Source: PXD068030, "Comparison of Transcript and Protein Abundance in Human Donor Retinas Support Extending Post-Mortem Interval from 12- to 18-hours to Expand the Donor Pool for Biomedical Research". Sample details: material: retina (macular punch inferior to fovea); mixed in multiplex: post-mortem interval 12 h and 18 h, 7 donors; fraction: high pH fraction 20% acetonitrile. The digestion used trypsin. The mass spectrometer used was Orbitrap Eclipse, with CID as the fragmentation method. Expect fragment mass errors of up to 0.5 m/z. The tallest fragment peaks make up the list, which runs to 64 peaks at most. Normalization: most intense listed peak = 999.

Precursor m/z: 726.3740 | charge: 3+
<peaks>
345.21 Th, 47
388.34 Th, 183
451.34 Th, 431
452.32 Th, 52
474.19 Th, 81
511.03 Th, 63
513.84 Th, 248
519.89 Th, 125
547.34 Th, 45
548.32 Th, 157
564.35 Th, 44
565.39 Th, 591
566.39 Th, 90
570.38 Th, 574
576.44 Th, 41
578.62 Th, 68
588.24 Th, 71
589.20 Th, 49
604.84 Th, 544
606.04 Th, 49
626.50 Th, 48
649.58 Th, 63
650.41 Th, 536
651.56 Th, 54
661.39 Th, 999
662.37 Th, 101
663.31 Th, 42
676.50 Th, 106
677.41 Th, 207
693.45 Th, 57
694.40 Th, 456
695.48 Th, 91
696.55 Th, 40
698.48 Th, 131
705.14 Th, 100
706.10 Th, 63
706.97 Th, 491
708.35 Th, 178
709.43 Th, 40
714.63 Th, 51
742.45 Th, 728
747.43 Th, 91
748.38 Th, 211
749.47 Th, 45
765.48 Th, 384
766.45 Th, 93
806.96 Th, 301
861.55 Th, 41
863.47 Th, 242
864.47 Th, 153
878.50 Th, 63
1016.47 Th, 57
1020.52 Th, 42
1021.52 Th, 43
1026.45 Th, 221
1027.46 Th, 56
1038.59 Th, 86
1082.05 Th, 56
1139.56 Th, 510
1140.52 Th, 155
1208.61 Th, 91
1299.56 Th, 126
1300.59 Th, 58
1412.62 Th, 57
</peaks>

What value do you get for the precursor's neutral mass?
M = (m/z − 1.00728) × 3 = 2176.100 Da.

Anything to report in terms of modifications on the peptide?
Yes, it bears a TMTpro tag on the N-terminus, carbamidomethylation on C8 and a TMTpro tag on K13.

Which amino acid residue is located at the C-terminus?
The residue is lysine (K).

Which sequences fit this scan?
(+304.21)-NDEAEYIC(+57.02)IAENK(+304.21)
Confidence: secure, 99%

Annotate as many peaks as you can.
y1: 451.34
y1 isotope: 452.32
b6^2: 513.84
y6^2: 519.89
y2-H2O: 547.34
y2-NH3: 548.32
y2: 565.39
y2 isotope: 566.39
b7^2: 570.38
y7^2: 576.44
b8^2: 650.41
y3-H2O: 676.50
y3-NH3: 677.41
y3: 694.40
y3 isotope: 695.48
b9^2: 706.97
b10^2: 742.45
y4-H2O: 747.43
y4-NH3: 748.38
y4-NH3 isotope: 749.47
y4: 765.48
y4 isotope: 766.45
b11^2: 806.96
y5-NH3: 861.55
b5: 863.47
b5 isotope: 864.47
y5: 878.50
y6-H2O: 1020.52
y6-NH3: 1021.52
b6: 1026.45
b6 isotope: 1027.46
y6: 1038.59
b7: 1139.56
b7 isotope: 1140.52
b8: 1299.56
b8 isotope: 1300.59
b9: 1412.62

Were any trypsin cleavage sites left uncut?
None were missed.

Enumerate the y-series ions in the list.
y1, y2, y3, y4, y5, y6 and y7.

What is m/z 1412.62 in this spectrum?
At m/z 1412.62 the ion is b9, which denotes the first 9 residues (NDEAEYICI), charge 1+.